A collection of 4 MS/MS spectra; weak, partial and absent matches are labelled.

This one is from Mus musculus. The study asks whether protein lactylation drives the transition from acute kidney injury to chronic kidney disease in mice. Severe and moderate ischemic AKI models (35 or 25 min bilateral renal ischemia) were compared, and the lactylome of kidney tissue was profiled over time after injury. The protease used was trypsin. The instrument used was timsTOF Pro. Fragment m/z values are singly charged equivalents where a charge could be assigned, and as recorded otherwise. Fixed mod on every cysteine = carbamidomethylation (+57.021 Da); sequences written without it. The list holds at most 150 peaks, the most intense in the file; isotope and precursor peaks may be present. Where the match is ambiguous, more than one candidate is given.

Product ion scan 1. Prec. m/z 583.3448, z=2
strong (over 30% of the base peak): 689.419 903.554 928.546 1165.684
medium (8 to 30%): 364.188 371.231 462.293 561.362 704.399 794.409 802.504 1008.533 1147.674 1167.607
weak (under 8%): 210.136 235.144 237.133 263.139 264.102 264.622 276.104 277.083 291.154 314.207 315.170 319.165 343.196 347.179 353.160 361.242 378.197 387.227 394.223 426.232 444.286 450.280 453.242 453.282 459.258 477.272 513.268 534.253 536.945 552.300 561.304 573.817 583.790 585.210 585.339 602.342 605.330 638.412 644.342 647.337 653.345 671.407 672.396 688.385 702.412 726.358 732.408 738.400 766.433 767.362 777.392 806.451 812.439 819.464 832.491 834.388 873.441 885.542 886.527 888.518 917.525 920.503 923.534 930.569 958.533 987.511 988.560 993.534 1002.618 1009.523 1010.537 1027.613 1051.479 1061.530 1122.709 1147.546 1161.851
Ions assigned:
235.144 a2
263.139 b2
314.207 internal-VTL
343.196 internal-TLQ
361.242 y2
364.188 b3
444.286 y3-H2O
459.258 b4-H2O
462.293 y3
477.272 b4
561.362 y4
605.330 b5
671.407 y5-H2O
672.396 y5-NH3
689.419 y5
704.399 b6
802.504 y6
885.542 y7-H2O
886.527 y7-NH3
903.554 y7
1002.618 y8
1165.684 p
Hits: {"YVTLQVTK[hydroxyisobutyryl]K": "85%"}
Share of listed intensity explained: 58%
From protein: Meprin A subunit beta (Mep1b, Q61847)
Organism: Mus musculus

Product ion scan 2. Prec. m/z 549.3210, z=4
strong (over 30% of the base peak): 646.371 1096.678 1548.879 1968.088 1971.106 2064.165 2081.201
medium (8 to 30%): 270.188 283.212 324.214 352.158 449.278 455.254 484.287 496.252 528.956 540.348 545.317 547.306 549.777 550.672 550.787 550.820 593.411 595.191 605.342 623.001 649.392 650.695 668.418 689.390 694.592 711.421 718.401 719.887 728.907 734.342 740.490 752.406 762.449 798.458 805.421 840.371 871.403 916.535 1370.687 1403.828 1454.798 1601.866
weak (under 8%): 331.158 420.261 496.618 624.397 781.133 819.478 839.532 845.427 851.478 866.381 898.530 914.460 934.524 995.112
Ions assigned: nothing assigned
Hits: none found

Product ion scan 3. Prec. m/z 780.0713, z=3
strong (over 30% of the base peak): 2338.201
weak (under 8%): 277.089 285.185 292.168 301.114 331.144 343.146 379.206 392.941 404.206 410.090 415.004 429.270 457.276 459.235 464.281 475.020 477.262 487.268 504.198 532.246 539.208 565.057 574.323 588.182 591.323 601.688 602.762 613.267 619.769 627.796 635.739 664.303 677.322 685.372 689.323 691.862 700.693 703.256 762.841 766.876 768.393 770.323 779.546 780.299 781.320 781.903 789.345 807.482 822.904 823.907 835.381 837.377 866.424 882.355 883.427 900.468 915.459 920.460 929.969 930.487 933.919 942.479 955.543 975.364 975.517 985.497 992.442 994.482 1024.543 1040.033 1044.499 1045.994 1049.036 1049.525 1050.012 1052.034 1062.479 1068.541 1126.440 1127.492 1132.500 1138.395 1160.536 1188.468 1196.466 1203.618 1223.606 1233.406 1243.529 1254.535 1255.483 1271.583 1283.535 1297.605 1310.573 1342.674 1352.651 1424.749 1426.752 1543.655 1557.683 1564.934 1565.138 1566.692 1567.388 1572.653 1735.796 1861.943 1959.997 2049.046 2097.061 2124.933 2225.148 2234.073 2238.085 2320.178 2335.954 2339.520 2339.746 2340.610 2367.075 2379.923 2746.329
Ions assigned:
379.206 b3
477.262 y5
807.482 b6
822.904 y14 2+
929.969 y15 2+
1040.033 y17-H2O 2+
1049.036 y17 2+
1254.535 y11-NH3
1271.583 y11
1424.749 b11
1861.943 b14
1959.997 y16
2097.061 y17
2225.148 y18
2338.201 p
Hits: {"IQHTK[hydroxyisobutyryl]IFINNEWHNSVSGK": "25%", "IQHTKIFINNEWHNSVSGK[hydroxyisobutyryl]": "10%"}
These differ only in where the modification sits.

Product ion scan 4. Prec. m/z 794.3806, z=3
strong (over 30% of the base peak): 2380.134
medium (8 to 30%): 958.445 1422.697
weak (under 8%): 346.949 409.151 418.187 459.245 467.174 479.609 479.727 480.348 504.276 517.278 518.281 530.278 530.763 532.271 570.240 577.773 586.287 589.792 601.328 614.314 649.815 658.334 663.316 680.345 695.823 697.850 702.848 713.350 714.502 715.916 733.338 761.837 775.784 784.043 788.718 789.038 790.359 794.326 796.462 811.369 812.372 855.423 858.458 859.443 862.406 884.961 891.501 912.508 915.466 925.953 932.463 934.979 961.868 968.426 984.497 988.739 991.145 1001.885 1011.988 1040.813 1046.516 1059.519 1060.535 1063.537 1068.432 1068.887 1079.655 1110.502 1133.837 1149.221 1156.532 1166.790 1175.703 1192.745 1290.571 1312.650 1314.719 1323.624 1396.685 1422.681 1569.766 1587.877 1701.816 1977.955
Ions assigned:
479.727 y7 2+
517.278 y4
518.281 y4 13C
530.278 b4
577.773 y9-NH3 2+
586.287 y9 2+
658.334 b5
663.316 y5-NH3
680.345 y5
702.848 b12-H2O 2+
733.338 y11 2+
761.837 y12 2+
811.369 y6
812.372 y6 13C
858.458 b7
915.466 b8
925.953 y15 2+
958.445 y7
1046.516 y17 2+
1323.624 b11
1422.697 b12
1569.766 b13
2380.134 p
Hits: {"KCQLQSLGFM[Oxidation]NVFMYLNDR at M+1": "99%"}
Share of listed intensity explained: 71%
From protein: Uromodulin (Umod, Q91X17)
Organism: Mus musculus